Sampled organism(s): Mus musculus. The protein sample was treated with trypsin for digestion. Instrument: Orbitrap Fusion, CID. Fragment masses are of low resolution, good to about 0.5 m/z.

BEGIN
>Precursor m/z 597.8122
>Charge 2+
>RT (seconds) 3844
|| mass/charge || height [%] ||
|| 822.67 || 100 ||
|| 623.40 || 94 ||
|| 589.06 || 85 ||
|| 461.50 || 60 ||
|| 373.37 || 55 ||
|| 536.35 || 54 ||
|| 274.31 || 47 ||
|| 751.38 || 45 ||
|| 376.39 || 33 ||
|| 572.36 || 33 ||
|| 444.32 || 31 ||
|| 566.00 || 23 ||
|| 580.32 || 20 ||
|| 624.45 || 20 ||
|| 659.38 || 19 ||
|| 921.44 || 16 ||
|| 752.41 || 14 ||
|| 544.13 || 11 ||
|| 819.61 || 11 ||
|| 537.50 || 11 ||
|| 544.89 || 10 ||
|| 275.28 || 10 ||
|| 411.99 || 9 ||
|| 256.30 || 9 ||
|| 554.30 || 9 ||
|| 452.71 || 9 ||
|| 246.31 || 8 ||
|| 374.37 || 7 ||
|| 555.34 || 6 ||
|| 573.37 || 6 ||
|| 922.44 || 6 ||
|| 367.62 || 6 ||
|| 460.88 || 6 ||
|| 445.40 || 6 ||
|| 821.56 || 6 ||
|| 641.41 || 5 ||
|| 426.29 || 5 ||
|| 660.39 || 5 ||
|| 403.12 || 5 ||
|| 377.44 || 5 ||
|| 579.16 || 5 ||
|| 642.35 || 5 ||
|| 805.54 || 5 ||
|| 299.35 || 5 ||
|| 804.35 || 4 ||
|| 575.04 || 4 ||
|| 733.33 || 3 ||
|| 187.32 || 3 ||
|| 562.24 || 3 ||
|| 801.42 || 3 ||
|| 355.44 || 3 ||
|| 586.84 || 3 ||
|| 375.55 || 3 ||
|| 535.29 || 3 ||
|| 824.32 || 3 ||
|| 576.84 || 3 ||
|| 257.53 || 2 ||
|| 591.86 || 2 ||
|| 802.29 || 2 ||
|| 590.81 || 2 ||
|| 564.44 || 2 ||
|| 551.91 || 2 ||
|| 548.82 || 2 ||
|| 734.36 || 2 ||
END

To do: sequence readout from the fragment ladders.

The neutral mass calculated from the precursor m/z 597.8122 and charge 2+ is 1193.610 Da.

Here is the y series, read from the C-terminus and starting from water plus a proton (19.018):
y1 376.39: +357.37 = K(+229.16)
y2 536.35: +159.96 = C(+57.02)
y3 623.40: +87.05 = S
y4 751.38: +127.98 = Q
y5 822.67: +71.29 = A
y6 921.44: +98.77 = V
Remaining mass between the last y ion and MH+: 273.18 = a gap (could be C(+57.02) + L/I, or S + W, in either order)

b series, read from the N-terminus, starting from a proton (1.007):
b2 274.31: +273.30 = a gap (could be C(+57.02) + L/I, or S + W, in either order)
b3 373.37: +99.06 = V
b4 444.32: +70.95 = A
b5 572.36: +128.04 = Q
b6 659.38: +87.02 = S
b7 819.61: +160.23 = C(+57.02)
Gap between the last b ion and the whole peptide (MH+, less water): 357.00 = K(+229.16)

Reading, N- to C-terminus: <273.30>VAQSC(cam)K(tmt) (unresolved stretches are given as masses).

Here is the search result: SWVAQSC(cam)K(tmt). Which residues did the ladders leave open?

SW weighs 273.111, for the gap of 273.30.
Its calculated mass is 1193.607 Da, and the precursor gives 1193.610.

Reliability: very high, 99%
Fragment ions:
376.39 y1 +K(tmt)
536.35 y2 +C(cam)
623.40 y3 +S
751.38 y4 +Q
822.67 y5 +A
411.99 y5++
921.44 y6 +V
461.50 y6++
274.31 b2 +SW
373.37 b3 +V
444.32 b4 +A
572.36 b5 +Q
659.38 b6 +S
819.61 b7 +C(cam)
805.54 y5-NH3
256.30 b2-H2O
426.29 b4-H2O
641.41 b6-H2O
801.42 b7-H2O
246.31 a2
554.30 b5-H2O or y7++
589.06 parent-H2O++
374.37 b3 13C
377.44 y1 13C
445.40 b4 13C
537.50 y2 13C
573.37 b5 13C
624.45 y3 13C
660.39 b6 13C
752.41 y4 13C
922.44 y6 13C